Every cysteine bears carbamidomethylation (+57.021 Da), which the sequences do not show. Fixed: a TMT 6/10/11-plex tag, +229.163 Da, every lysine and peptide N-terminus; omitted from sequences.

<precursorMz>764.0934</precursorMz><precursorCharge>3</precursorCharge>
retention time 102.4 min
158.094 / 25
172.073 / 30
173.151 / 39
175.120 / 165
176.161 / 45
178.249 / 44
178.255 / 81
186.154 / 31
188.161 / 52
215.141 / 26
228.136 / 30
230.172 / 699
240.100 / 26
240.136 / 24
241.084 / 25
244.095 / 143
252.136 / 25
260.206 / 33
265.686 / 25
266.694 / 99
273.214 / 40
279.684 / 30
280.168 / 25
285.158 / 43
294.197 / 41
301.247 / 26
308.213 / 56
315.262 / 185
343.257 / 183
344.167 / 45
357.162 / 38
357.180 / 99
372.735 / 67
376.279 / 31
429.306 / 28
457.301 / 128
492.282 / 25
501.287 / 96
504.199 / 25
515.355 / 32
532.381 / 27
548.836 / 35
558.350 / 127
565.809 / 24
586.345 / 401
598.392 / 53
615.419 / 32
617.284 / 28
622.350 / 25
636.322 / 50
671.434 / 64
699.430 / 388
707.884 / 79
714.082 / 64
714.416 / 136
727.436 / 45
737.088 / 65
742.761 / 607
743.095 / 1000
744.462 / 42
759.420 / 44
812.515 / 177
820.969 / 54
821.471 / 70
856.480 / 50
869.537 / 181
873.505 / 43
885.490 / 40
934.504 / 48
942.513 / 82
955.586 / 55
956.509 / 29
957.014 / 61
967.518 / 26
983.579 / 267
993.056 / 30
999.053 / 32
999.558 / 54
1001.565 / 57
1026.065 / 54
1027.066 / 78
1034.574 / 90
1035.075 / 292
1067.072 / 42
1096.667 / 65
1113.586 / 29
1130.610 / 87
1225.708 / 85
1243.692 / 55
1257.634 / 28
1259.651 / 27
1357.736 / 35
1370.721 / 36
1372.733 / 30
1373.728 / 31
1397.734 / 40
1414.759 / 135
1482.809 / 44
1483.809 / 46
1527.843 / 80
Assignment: INELLGNLEQEEM[Oxidation]KR - 0.99
Modified residues: oxidation on M13
Elemental formula: C92[13C]8H170N24[15N]2O32S
Bond coverage: 12 of 14
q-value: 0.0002
Source protein: Metal dependent phosphohydrolase (Dhaf_2464, B8FU78)
Organism: Desulfitobacterium hafniense
Neutral mass: 2289.258 Da
Order taken from the database: Q10-E11, E12-M13
Peak identities: 743.095 (parent-CH4SO+++ M+1) | 230.172 (intact tag) | 742.761 (parent-CH4SO+++) | 586.345 (b3) | 699.430 (b4) | 983.579 (b7) | 315.262 (a1) | 343.257 (b1) | 869.537 (b6) | 812.515 (b5) | 175.120 (y1) | 1414.759 (y10-CH4SO) | 457.301 (b2) | 558.350 (a3) | 357.180 (int NEL) | 266.694 (y2++) | 1130.610 (y7-CH4SO) | 1225.708 (b9) | 1527.843 (y11-CH4SO) | 1096.667 (b8) | 671.434 (a4) | 1001.565 (y6-CH4SO) | 1243.692 (y8-CH4SO) | 955.586 (a7) | 1483.809 (b11 M+1) | 1482.809 (b11) | 873.505 (y5-CH4SO) | 285.158 (int LGN) | 744.462 (y4-CH4SO) | 1357.736 (y9-CH4SO) | 515.355 (y2-NH3) | 615.419 (y3-CH4SO) | 429.306 (a2) | 532.381 (y2) | 158.094 (y1-NH3)

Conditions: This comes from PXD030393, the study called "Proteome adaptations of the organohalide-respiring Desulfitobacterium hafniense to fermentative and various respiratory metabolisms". Origin (species): Desulfitobacterium hafniense DCB-2. Experimental condition: strain: DCB-2; material: cells; extract: OFF-Gel peptide fraction; fraction: 02. Proteins were cut into peptides with trypsin. The mass spectrometer used was Orbitrap Fusion Lumos, with HCD as the fragmentation method.